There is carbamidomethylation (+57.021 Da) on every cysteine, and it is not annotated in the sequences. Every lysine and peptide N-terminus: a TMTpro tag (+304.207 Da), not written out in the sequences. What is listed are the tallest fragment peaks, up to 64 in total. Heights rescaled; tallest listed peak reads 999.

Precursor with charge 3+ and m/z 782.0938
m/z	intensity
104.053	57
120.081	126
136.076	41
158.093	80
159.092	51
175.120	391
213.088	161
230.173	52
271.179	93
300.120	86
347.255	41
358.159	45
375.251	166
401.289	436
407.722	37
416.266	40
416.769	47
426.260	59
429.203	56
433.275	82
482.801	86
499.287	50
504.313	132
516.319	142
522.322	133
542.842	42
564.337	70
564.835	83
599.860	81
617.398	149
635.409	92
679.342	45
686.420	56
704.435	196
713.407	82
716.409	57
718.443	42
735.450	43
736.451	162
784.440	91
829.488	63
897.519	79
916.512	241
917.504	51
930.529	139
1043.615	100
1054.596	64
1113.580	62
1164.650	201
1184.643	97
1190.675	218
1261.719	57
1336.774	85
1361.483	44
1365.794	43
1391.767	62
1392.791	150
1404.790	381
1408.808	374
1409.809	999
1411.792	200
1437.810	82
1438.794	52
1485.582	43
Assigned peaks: y1 = 175.120; y5 = 713.407; y6 = 784.440; y7 = 897.519; y10 = 1184.643; b1 = 433.275; b2 = 504.313; b3 = 617.398; b4 = 704.435; b6 = 916.512; y1-NH3 = 158.093; b4-H2O = 686.420; int SPD = 300.120; imm(M) = 104.053; imm(Y) = 136.076
Sequences that fit:
1. QALSPDMLATDLAYYLVR (confidence 99%)
Molecular formula: C100[13C]7H171N23[15N]2O31S
Error: +5.4 ppm
Explained intensity: 24%
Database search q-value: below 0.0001
Measured neutral mass: 2343.260 Da

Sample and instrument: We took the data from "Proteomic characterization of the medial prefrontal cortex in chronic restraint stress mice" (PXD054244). The sample derives from Mus musculus. Recorded for this sample: material: medial prefrontal cortex. Proteins were subjected to digestion with trypsin. Mass spectrometer: Orbitrap Fusion Lumos.